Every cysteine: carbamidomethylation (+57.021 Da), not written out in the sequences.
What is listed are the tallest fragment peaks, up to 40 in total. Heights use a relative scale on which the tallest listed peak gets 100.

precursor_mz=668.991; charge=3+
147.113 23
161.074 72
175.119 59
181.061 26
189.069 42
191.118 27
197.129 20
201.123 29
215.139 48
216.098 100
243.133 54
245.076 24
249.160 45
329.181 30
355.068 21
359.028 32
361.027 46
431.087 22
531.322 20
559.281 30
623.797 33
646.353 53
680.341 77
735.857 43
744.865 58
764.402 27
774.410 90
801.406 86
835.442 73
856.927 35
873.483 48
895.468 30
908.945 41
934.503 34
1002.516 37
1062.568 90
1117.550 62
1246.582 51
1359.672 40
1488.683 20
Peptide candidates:
#1 GMSQLELEDQ[Deamidated]VQDDLKR	almost certain
Modifications: deamidation on Q10
Molecular formula: C82H137N23O33S
Intensity explained: 69%
Backbone bonds with an ion: 12 of 16
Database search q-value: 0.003
Observed mass: 2003.951 Da
Order taken from the database: G1-M2, S3-Q4, D14-K16
Labelled peaks: 216.098 = int(SQ) | 774.410 = y6 | 801.406 = y13++ | 680.341 = y11++ | 161.074 = a2 | 1117.550 = y9 | 175.119 = y1 | 744.865 = y12++ | 243.133 = int(LE) | 646.353 = y5 | 1246.582 = y10 | 873.483 = y7 | 215.139 = int(LE-CO) | 735.857 = y12-H2O++ | 189.069 = b2 | 908.945 = y15++ | 1359.672 = y11 | 1002.516 = y8 | 856.927 = y14-NH3++ | 623.797 = y10++ | 329.181 = int(SQL) | 559.281 = y9++ | 245.076 = int(ED) | 531.322 = y4

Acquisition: The digest was prepared with trypsin. Data were collected on Q Exactive HF.